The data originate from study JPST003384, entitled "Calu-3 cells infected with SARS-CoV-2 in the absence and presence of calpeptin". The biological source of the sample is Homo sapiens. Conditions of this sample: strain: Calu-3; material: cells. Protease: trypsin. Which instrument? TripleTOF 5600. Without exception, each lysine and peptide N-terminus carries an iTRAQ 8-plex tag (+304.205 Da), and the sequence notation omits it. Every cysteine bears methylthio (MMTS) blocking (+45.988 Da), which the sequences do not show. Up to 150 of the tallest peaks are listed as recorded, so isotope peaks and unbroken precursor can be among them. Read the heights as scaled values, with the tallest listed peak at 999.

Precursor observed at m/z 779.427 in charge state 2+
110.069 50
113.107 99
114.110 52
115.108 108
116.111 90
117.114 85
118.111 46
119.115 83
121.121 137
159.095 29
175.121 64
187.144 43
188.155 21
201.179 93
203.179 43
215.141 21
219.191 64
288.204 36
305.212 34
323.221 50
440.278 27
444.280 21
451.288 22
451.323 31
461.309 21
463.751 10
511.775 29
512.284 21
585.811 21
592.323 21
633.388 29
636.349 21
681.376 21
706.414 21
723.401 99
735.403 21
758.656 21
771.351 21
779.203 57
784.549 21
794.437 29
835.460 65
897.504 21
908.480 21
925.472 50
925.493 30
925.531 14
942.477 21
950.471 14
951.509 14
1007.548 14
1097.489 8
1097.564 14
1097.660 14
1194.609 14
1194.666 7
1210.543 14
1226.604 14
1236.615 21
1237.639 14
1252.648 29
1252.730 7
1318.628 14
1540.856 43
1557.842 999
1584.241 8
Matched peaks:
| m/z | ion |
|---|---|
| 113.107 | reporter |
| 114.110 | reporter |
| 115.108 | reporter |
| 116.111 | reporter |
| 117.114 | reporter |
| 118.111 | reporter |
| 119.115 | reporter |
| 121.121 | reporter |
| 175.121 | y1+ |
| 288.204 | y2+ |
| 305.212 | tag ion |
| 461.309 | b1+ |
| 511.775 | b6++ |
| 723.401 | b3+ |
| 794.437 | b4+ |
| 835.460 | y7+ |
| 908.480 | b5-NH3+ |
| 925.493 | b5+ |
| 950.471 | y8+ |
| 1097.564 | y9+ |
| 1252.648 | b8-H2O+ |
Peptide call: RFDAMPFTLR
Posterior probability: 0.99
Elemental formula: C64[13C]7H112N19[15N]O17S
Theoretical neutral mass: 1556.8440 Da
Cleavages seen: 8 of 9
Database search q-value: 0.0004
Protein's organism: Homo sapiens